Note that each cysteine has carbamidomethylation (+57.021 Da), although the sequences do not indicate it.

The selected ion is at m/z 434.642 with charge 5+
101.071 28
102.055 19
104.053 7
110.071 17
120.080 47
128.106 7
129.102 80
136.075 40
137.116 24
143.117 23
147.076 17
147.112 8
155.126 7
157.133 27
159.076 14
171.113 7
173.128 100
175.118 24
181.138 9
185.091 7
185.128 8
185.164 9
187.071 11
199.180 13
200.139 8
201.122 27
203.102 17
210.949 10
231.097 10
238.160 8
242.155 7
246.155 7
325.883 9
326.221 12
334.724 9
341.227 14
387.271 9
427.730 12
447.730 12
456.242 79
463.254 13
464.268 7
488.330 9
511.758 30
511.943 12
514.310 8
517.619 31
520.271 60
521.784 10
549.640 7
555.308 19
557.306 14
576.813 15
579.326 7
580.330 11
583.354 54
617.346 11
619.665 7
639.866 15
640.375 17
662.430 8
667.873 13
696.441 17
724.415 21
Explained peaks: 175.118 [y1 +R], 387.271 [y3 +IV], 662.430 [y5 +FK], 325.883 [y8 3+ +GKK], 667.873 [y11 2+ +DED], 724.415 [y12 2+ +I], 580.330 [y14 3+ +YK], 201.122 [b2 +TV], 173.128 [a2], 520.271 [int(YKID)], 102.055 [immonium E], 120.080 [immonium F], 136.075 [immonium Y]
Leading candidate: TVTEYKIDEDGKKFKIVR
Probability: 0.90
PTMs: none | Calculated mass: 2168.1841 Da | Intensity explained: 32% | Bond coverage: 8 of 17 | Stretches of unproven order: T1-V2, T3-E4, Y5-K6, D8-D10, G11-K13, F14-K15, I16-V17

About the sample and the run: Sample origin: Homo sapiens. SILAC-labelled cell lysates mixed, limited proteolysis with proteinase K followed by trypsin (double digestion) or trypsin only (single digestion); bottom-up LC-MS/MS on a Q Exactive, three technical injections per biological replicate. Conditions of this sample: material: cell lysate; method: SILAC, Q Exactive; silac pair: MCF-10A vs MCF-7. Digestion was done with trypsin. Dissociation method: HCD.